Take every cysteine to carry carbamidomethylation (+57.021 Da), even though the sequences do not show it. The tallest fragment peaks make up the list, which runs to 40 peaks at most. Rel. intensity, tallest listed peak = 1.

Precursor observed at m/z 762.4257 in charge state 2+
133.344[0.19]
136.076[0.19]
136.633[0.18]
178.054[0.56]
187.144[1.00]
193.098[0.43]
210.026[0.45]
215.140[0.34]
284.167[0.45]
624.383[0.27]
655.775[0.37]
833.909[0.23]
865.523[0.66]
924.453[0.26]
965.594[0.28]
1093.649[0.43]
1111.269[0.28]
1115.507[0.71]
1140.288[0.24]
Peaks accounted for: 284.167 (y2+ +HK), 624.383 (y5+ +NII), 865.523 (y7+ +QI), 1093.649 (y9+ +EV)
Possible peptides:
1. LSTEEVQINIIHK (prob. 0.90)
Formula: C67H114N18O22
Calculated mass: 1522.8355 Da
Error: +0.9 ppm
Intensity explained: 24%
From protein: Translation initiation factor IF-2 (infB, A5FJF9)
Location: 777-789
Species: Flavobacterium johnsoniae
Residues whose order the peaks leave open: L1-E4, E5-V6, Q7-I8, N9-I11, H12-K13

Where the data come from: Taxonomy: Flavobacterium johnsoniae. The digestion used trypsin. Measured on Q Exactive Plus. These are deconvoluted peaks, so an ion of higher charge, the precursor included, can appear at its 1+ m/z.